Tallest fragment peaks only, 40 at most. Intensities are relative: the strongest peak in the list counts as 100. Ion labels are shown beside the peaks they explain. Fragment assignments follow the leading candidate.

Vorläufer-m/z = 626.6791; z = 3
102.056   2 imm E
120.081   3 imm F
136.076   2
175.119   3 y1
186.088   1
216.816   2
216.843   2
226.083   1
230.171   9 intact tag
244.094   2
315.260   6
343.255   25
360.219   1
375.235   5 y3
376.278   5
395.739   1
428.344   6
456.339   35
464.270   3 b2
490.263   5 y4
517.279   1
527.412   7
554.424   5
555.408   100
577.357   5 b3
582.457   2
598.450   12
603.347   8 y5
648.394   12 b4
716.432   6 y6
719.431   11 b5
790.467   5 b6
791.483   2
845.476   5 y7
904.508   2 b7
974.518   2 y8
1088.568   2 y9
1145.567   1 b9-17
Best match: [TMT6plex]-SFLAAANEEILDSLR, almost certain
Mods: a TMT 6/10/11-plex tag on the N-terminus
Elemental formula: C80[13C]4H137N20[15N]O27
Matched intensity: 29%
Backbone bonds with an ion: 12 of 14
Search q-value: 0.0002
Protein match: Bromodomain PHD finger transcription factor (Bptf, A0A8I5ZVH2)
Protein positions: 557-571
Observed mass: 1877.015 Da
Stretches of unproven order: S1-F2, S13-L14

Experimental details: The specimen is from Rattus norvegicus. Experimental condition: material: adenohypophysis; multiplexed conditions: negative control and GnRH (gonadorelin) treated. Cleavage enzyme: trypsin. Recorded with HCD fragmentation (instrument: Q Exactive HF).